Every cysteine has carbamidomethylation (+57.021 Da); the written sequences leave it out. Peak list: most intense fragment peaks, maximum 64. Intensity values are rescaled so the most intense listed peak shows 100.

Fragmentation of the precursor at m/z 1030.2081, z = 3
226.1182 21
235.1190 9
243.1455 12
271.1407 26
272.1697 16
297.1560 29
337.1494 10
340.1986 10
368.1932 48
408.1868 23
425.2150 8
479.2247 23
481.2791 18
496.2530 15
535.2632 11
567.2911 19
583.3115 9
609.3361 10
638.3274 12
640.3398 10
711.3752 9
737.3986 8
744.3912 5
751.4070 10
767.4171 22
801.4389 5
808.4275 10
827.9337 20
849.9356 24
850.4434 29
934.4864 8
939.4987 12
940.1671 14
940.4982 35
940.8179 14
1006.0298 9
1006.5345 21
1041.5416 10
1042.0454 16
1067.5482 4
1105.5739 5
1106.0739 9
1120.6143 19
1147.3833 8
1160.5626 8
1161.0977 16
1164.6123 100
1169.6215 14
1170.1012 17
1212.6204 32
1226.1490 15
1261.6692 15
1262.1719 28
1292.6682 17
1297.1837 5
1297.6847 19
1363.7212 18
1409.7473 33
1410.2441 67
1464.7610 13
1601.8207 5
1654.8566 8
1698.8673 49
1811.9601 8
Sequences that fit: {"AAQPGAAAIQQAGAALPHTAQPGATAPQQAAPR": "very high, 99%"}
Modifications: none
Theoretical neutral mass: 3087.5962 Da
Mass error: +2.0 ppm
Share of listed intensity explained: 80%
Backbone bonds with an ion: 22 of 32
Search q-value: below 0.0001
Taxon: Myxococcus xanthus
Order not shown by the fragments: A2-Q3, G13-A15, G23-A24, T25-A26, P27-A31, P32-R33
Fragment assignments: 226.1182 [int. QP], 235.1190 [int. PH], 243.1455 [a3], 271.1407 [b3], 272.1697 [y2], 297.1560 [int. AQP], 340.1986 [a4], 368.1932 [b4], 408.1868 [b5-NH3], 425.2150 [b5], 479.2247 [b6-NH3], 481.2791 [int. PGAAAI], 496.2530 [b6], 535.2632 [int. PHTAQ], 567.2911 [b7], 638.3274 [b8], 751.4070 [b9], 767.4171 [y7], 849.9356 [y17++], 850.4434 [y17++ isotope], 939.4987 [y9], 940.1671 [y30+++], 940.4982 [y30+++ isotope], 1006.0298 [y21++], 1006.5345 [y32+++], 1041.5416 [y22++], 1042.0454 [y22++ isotope], 1067.5482 [y11], 1105.5739 [y23++], 1106.0739 [y23++ isotope], 1161.0977 [y24-NH3++], 1164.6123 [y12], 1169.6215 [y24++], 1226.1490 [y25++], 1261.6692 [y26++], 1262.1719 [y26++ isotope], 1292.6682 [y13], 1297.1837 [y27++], 1363.7212 [y14], 1409.7473 [y30++], 1410.2441 [y30++ isotope], 1464.7610 [y15], 1601.8207 [y16], 1698.8673 [y17], 1811.9601 [y18]

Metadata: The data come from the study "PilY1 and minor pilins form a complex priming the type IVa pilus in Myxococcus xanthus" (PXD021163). Taxonomy: Myxococcus xanthus DK 1622. Conditions of this sample: strain: DK1622 derivative. Enzyme: trypsin. Spectra from Q Exactive.